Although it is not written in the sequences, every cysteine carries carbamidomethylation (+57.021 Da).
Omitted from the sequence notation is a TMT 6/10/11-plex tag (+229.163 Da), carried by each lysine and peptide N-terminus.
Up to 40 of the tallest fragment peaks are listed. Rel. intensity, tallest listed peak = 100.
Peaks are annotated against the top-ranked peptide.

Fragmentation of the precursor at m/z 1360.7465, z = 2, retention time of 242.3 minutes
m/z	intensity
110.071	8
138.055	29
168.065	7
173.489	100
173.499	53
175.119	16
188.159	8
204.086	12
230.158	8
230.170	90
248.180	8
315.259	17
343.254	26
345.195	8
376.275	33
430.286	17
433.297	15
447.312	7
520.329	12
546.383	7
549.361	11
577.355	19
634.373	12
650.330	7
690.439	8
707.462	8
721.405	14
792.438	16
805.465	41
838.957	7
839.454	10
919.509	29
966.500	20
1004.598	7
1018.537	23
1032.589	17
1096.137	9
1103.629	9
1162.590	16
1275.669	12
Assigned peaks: 230.170 (whole tag), 315.259 (a1), 343.254 (b1), 376.275 (y1), 430.286 (b2), 433.297 (y2), 520.329 (y3), 549.361 (a3), 577.355 (b3), 634.373 (y4), 690.439 (b4), 721.405 (y5), 792.438 (y6), 805.465 (b5), 919.509 (b6), 1004.598 (a7), 1018.537 (y8), 1032.589 (b7), 1103.629 (b8), 1162.590 (y10), 1275.669 (y11)
Rank 1: ISFIDNIATLQLGSPEASNSGK
Est. probability: 99%
Mods: only the fixed ones
Molecular formula: C114[13C]8H200N28[15N]2O39
Calculated mass: 2719.4798 Da
Mass error: -0.5 ppm
Matched intensity: 57%
Cleavages seen: 17 of 21
Precursor neutral mass: 2719.478 Da
Order not fixed by the main ion series: T9-Q11, G13-S14, P15-E16

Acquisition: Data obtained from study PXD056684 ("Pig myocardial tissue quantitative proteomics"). The sample was prepared from Sus scrofa domesticus. The sample: strain: Large White; material: myocardial tissue. Digested with trypsin. Mass spectrometer Orbitrap Fusion, fragmentation HCD.